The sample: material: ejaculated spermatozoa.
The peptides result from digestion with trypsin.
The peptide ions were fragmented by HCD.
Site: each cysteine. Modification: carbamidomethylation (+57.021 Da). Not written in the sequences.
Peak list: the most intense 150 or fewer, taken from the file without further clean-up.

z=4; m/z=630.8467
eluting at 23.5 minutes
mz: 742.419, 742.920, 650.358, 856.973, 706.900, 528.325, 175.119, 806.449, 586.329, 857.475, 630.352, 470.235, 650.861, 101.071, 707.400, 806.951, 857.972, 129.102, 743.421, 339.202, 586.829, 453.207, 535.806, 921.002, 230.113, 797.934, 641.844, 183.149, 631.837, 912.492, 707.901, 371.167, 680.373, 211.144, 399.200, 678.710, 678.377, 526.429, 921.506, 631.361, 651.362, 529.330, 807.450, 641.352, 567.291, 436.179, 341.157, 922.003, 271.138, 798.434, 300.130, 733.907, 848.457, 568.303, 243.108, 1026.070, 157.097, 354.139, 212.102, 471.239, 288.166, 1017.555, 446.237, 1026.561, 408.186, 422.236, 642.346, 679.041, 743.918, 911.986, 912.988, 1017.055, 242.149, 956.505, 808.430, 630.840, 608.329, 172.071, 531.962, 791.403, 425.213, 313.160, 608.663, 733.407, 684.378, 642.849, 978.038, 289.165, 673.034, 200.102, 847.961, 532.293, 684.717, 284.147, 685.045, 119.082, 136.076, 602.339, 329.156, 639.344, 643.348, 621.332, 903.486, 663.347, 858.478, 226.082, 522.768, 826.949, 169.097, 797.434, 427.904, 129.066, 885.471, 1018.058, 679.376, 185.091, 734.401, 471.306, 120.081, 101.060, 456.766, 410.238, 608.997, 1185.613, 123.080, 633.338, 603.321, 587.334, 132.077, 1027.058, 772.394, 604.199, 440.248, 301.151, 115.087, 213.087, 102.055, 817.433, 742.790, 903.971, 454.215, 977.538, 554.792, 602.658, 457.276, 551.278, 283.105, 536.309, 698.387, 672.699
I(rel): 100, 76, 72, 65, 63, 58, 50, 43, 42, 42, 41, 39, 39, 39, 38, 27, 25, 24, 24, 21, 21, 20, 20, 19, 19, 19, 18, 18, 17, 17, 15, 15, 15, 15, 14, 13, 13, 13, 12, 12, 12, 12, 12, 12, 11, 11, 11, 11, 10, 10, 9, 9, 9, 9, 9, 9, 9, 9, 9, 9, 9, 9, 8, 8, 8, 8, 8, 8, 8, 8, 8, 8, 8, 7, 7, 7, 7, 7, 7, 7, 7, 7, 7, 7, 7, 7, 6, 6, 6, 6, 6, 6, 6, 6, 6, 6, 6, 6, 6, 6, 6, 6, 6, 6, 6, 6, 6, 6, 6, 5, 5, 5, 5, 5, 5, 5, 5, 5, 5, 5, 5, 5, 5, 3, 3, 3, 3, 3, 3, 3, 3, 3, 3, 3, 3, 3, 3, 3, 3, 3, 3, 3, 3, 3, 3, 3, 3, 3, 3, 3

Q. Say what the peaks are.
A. y1 = 175.119, y4 = 471.306, y5 = 528.325, y10 2+ = 535.806, y11 2+ = 586.329, y12 2+ = 650.358, y13 2+ = 706.900, y14 2+ = 742.419, y15 2+ = 806.449, y16 2+ = 856.973, y17 2+ = 921.002, y18 2+ = 977.538, y19 2+ = 1026.070, y19 3+ = 684.378, b2 = 157.097, b3 = 271.138, b4 = 399.200, b5 = 470.235, b6 = 567.291, b7 = 680.373, b8 = 808.430, y12-H2O 2+ = 641.352, y12-NH3 2+ = 641.844, y13-NH3 2+ = 698.387, y14-H2O 2+ = 733.407, y14-NH3 2+ = 733.907, y15-NH3 2+ = 797.934, y16-H2O 2+ = 847.961, y16-NH3 2+ = 848.457, y17-NH3 2+ = 912.492, y19-H2O 2+ = 1017.055, b5-NH3 = 453.207, b7-NH3 = 663.347, b8-NH3 = 791.403, a2 = 129.102, internal AP = 169.097, internal GN = 172.071, internal PL-CO = 183.149, internal QA = 200.102, internal PL = 211.144, internal QT-H2O = 212.102, internal QT = 230.113, internal LQ = 242.149, internal NQ = 243.108, internal GNQ = 300.130, internal TQA = 301.151, internal RDG = 329.156, internal PLQ = 339.202, internal GNQA = 371.167, internal QAPL = 410.238, internal PLQT = 440.248, internal PLQTQA = 639.344, Imm-Q = 101.071, b5 iso1 = 471.239, y5 iso1 = 529.330, y10 2+ iso1 = 536.309, y11 2+ iso1 = 586.829, y11 2+ iso2 = 587.334, y12-NH3 2+ iso1 = 642.346, y12-NH3 2+ iso2 = 642.849, y12-NH3 2+ iso3 = 643.348, y12 2+ iso1 = 650.861, y12 2+ iso2 = 651.362, y19 3+ iso1 = 684.717, y19 3+ iso2 = 685.045, y13 2+ iso1 = 707.400, y13 2+ iso2 = 707.901, y14 2+ iso1 = 742.920, y14 2+ iso2 = 743.421, y14 2+ iso3 = 743.918, y15-NH3 2+ iso1 = 798.434, y15 2+ iso1 = 806.951, y15 2+ iso2 = 807.450, y16 2+ iso1 = 857.475, y16 2+ iso2 = 857.972, y16 2+ iso3 = 858.478, y17-NH3 2+ iso1 = 912.988, y17 2+ iso1 = 921.506, y17 2+ iso2 = 922.003, y18 2+ iso1 = 978.038, y19-H2O 2+ iso1 = 1017.555, y19-H2O 2+ iso2 = 1018.058

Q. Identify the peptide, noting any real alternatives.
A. VGNQAPLQTQALQTASLRDGPAKR, near certain

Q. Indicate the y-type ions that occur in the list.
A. y1, y4, y5, y10, y11, y12, y13, y14, y15, y16, y17, y18 and y19.

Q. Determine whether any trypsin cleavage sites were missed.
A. Missed cleavage count: 2; located after R18 and K23.